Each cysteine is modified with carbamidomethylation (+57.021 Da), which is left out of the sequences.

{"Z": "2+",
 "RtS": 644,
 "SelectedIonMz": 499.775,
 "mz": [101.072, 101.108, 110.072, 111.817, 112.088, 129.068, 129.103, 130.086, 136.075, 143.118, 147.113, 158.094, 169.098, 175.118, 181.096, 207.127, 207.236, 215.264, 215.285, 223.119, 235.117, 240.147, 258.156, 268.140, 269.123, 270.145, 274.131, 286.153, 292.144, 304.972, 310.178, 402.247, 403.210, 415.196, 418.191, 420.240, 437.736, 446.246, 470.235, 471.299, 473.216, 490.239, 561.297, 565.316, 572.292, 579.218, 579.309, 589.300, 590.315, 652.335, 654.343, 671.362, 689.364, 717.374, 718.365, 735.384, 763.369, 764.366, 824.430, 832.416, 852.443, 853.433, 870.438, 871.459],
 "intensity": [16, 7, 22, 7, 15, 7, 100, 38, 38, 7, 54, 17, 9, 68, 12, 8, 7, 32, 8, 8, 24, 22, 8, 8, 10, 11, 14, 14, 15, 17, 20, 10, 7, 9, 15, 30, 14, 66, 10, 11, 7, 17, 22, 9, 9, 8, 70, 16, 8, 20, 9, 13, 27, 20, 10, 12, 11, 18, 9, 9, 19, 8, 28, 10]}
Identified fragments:
y1-H2O 129.103
y5 579.309
y1 147.113
y1-NH3 130.086
imm. Y 136.075
b4 420.240
y8 870.438
b7 689.364
y5-H2O 561.297
imm. H 110.072
y2 310.178
b8 852.443
int. GPH 292.144
b6-NH3²⁺ 286.153
b7-H2O 671.362
int. PAT 270.145
b2-NH3 169.098
y8-NH3 853.433
b4-NH3 403.210
a1 101.108
Top hit: KGPHPATYK - 99%
PTMs: none | Formula: C46H71N13O12 | Calculated mass: 997.5345 Da | Share of listed intensity explained: 46% | Neutral mass: 997.535 Da | Residues the ladder does not order: G2-H4, P5-T7

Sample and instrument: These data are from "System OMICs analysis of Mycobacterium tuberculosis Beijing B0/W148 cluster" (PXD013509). The sample comes from Mycobacterium tuberculosis. Sample details: material: cells; medium: Middlebrook 7H9 with OADC; extract: whole-cell lysate, in-gel trypsin digest. Enzyme: trypsin. Acquisition was done on Q Exactive.